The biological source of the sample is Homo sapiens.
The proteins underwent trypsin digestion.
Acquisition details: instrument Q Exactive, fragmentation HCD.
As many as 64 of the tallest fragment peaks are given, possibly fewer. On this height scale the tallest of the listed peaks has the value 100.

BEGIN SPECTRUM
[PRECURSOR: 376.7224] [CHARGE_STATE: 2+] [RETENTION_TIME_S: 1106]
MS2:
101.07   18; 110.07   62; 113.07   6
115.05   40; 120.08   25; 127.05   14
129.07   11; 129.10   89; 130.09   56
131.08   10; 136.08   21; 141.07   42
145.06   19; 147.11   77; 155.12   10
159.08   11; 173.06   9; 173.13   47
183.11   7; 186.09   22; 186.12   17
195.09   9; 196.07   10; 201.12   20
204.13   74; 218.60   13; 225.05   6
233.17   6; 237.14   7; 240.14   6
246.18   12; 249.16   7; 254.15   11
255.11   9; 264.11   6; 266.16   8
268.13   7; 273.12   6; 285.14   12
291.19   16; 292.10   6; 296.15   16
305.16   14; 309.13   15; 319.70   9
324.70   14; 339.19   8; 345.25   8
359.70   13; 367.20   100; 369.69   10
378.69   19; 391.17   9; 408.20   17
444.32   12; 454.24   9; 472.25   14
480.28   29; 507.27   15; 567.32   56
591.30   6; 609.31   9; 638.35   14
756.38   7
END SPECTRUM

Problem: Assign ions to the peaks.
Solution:
ion	m/z
y1-H2O	129.10
y1	147.11
immonium H	110.07
y1-NH3	130.09
b4	408.20
y5(2+)	291.19
b5	507.27
b3	309.13
y2	246.18
y4	444.32
b4-NH3	391.17
y6(2+)	319.70
y3	345.25
b3-NH3	292.10

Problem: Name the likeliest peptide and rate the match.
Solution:
1) NGHVVVK (confidence 0.90)

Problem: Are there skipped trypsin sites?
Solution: Count: 0.

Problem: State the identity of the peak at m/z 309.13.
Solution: Identity of m/z 309.13: b3 - the first 3 residues (NGH), charge 1+.

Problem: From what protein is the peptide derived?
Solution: Malectin (MLEC, Q14165), residues 145 to 151.